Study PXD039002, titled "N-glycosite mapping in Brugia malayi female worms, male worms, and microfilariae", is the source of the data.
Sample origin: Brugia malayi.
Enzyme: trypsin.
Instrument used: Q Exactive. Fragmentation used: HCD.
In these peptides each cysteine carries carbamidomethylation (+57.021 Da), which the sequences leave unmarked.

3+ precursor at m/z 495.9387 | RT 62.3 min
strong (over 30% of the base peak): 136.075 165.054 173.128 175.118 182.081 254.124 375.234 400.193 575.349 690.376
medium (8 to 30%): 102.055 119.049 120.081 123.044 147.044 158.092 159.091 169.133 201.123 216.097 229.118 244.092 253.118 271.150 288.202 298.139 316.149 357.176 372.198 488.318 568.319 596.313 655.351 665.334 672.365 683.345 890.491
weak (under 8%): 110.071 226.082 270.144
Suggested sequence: NREPVSLDSLSIR, high
Mods: none | Formula: C62H108N20O22 | Theoretical neutral mass: 1484.7947 Da | Precursor error: -0.3 ppm | Explained intensity: 64% | Backbone bonds with an ion: 10 of 12 | Protein match: Small nuclear ribonucleoprotein Sm D1 (Bma-snr-3, A0A0J9XYF9) | Organism: Brugia malayi | Measured neutral mass: 1484.794 Da
Peak assignments: 175.118 = y1 | 288.202 = y2 | 375.234 = y3 | 488.318 = y4 | 575.349 = y5 | 690.376 = y6 | 890.491 = y8 | 271.150 = b2 | 400.193 = b3 | 596.313 = b5 | 683.345 = b6 | 158.092 = y1-17 | 672.365 = y6-18 | 254.124 = b2-17 | 665.334 = b6-18 | 372.198 = a3 | 568.319 = a5 | 655.351 = a6 | 173.128 = int SL-28 | 201.123 = int SL | 229.118 = int LD | 298.139 = int SLD-18 | 316.149 = int SLD | 102.055 = imm. E